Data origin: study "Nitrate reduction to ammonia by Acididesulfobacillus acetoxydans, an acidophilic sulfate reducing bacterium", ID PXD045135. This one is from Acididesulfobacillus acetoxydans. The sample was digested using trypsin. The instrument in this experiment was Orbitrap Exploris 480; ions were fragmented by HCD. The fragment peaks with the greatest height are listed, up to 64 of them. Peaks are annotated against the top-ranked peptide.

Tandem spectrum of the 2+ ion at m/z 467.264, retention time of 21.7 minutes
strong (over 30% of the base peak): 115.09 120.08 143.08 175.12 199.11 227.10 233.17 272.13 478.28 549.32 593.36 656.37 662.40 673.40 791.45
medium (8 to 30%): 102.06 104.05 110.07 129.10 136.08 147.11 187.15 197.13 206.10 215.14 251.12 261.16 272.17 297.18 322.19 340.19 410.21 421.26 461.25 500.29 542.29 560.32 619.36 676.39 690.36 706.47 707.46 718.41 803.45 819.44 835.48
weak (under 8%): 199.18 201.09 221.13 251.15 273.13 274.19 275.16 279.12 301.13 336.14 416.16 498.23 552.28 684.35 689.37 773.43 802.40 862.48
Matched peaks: y1+ 175.12, y2+ 274.19, y3+ 421.26, y4+ 478.28, y5+ 549.32, y5++ 275.16, y6+ 662.40, y7+ 791.45, y8+ 862.48, b2+ 143.08, b3+ 272.13, y4-NH3+ 461.25, y7-H2O+ 773.43, a2+ 115.09, imm E 102.06, imm F 120.08
Putative peptide: AAELAGFVR
Chance of being right: 0.99
Next best: none found
PTMs: none; Formula: C42H68N12O12; Monoisotopic mass: 932.5080 Da; Bonds covered: 8 of 8; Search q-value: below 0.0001; Measured neutral mass: 932.513 Da; Residues whose order the peaks leave open: none